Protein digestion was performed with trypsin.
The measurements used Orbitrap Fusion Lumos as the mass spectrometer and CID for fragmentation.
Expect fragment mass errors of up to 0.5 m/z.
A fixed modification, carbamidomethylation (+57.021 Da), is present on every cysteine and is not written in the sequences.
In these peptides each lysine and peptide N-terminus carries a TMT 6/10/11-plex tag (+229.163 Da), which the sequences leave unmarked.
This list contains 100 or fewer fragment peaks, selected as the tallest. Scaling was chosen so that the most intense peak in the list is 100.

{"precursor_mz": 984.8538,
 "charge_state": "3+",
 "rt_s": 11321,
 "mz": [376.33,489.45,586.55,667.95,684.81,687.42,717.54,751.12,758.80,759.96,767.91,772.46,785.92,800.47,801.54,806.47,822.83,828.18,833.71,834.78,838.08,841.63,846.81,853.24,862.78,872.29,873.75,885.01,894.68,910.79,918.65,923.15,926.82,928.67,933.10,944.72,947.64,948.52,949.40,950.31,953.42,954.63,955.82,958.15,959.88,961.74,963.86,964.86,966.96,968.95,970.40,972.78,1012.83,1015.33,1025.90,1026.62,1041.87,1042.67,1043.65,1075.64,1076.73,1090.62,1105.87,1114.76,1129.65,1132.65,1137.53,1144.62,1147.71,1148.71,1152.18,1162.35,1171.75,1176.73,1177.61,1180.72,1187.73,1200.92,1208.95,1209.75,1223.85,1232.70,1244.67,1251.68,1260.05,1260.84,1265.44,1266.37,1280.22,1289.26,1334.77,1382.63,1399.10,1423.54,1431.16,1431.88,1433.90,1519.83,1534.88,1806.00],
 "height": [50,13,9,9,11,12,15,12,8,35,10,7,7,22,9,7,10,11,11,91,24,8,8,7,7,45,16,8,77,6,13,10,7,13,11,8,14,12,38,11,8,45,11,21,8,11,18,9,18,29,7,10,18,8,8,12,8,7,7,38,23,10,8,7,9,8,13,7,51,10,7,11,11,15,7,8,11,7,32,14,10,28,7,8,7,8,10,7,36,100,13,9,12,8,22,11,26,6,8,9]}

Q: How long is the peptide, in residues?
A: It contains 23 residues.

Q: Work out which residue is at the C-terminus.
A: Lysine, K.

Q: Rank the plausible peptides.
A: AEISNAIDQYVTGTIGEDEDLIK 99%

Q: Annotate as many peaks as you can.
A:
1289.26	b22 2+
894.68	b15-H2O 2+
1147.71	y8
376.33	y1
1280.22	b22-H2O 2+
1232.70	b21 2+
1433.90	b11
838.08	b14-H2O 2+
717.54	y4
489.45	y2
928.67	b7
1334.77	b10
1026.62	b8-NH3
1162.35	y19 2+
1171.75	b9
961.74	y6
923.15	b16-H2O 2+
1090.62	y7
767.91	b12 2+
1148.71	y8 isotope
1223.85	b21-H2O 2+
1129.65	y8-H2O
1806.00	b15
1534.88	b12
1260.84	y9
1519.83	y12

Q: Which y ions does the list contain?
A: y1, y2, y4, y6, y7, y8, y9, y12 and y19.

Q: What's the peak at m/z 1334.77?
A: You are looking at b10 at m/z 1334.77, which corresponds to the first 10 residues (AEISNAIDQY), charge 1+.

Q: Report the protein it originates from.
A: Bifunctional purine biosynthesis protein ATIC (ATIC, P31939), residues 485 to 507.